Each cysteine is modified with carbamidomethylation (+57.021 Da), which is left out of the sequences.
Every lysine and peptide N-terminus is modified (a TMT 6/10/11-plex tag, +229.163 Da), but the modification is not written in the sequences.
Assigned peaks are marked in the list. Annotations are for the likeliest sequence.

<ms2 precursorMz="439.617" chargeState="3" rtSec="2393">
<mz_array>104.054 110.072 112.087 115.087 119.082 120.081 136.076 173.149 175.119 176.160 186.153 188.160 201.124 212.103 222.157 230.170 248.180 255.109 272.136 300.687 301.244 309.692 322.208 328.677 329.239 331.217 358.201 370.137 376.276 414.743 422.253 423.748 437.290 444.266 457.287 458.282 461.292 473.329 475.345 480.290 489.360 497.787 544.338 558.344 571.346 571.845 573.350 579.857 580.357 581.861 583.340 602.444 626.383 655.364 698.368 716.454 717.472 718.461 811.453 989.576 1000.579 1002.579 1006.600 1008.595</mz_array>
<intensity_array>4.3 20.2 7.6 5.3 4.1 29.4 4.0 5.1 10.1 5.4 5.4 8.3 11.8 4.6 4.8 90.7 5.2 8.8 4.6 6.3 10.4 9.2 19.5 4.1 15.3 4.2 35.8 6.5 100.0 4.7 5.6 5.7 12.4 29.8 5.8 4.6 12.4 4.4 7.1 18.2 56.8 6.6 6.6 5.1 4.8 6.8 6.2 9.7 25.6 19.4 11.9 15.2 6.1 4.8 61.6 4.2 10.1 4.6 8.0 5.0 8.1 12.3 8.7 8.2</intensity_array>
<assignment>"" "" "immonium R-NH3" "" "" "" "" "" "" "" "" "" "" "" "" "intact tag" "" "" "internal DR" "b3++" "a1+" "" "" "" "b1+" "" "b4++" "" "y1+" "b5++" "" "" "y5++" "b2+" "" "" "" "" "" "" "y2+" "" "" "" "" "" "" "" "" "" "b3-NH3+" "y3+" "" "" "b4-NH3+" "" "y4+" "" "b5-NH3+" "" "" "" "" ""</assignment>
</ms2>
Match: VDRDILK, very high, 99%
Calculated monoisotopic mass: 1315.8229 Da; Intensity explained: 55%; Cleavages seen: 6 of 6; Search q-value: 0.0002; Organism: Mus musculus

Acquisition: Source species: Mus musculus. Sample details: material: skeletal muscle. The enzyme used for digestion was trypsin. Recorded on Q Exactive HF.